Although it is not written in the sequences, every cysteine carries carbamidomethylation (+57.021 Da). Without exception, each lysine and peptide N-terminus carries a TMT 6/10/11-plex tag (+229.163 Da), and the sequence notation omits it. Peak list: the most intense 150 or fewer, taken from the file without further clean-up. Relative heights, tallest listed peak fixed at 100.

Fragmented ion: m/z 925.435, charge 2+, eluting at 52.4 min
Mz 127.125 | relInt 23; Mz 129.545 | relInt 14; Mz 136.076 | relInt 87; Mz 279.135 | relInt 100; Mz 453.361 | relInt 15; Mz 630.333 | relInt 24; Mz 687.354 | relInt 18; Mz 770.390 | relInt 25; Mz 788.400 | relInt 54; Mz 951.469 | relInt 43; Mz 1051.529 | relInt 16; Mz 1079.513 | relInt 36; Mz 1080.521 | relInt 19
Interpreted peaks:
279.135 → y2
630.333 → b4
687.354 → b5
788.400 → b6
951.469 → b7
1079.513 → b8
770.390 → b6-H2O
1051.529 → a8
136.076 → imm Y
127.125 → tag reporter
1080.521 → b8 M+1
Rank 1: DLGDGTYQVEYTPY
Conf.: 0.90
Chemical formula: C81[13C]4H121N16[15N]O29 | Protein: Filamin-A isoform X1 (flna, A0A8M3AYA1) | Protein positions: 1222-1235 | Protein's organism: Danio rerio | Precursor neutral mass: 1848.855 Da | Order taken from the database: D1-D4, V9-T12, P13-Y14

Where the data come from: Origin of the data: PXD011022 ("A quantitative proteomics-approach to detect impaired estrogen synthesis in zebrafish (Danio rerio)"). Organism of origin: Danio rerio. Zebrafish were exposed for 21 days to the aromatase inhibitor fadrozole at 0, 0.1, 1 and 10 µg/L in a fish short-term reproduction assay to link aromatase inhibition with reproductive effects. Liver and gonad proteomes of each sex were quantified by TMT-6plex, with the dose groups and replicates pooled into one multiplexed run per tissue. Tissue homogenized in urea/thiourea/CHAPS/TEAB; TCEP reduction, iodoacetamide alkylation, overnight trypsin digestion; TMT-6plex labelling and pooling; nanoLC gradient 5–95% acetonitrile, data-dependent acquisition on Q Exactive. Sample details: material: liver; time: 21 days exposure. Enzyme used for proteolysis: trypsin. Data acquired on Q Exactive.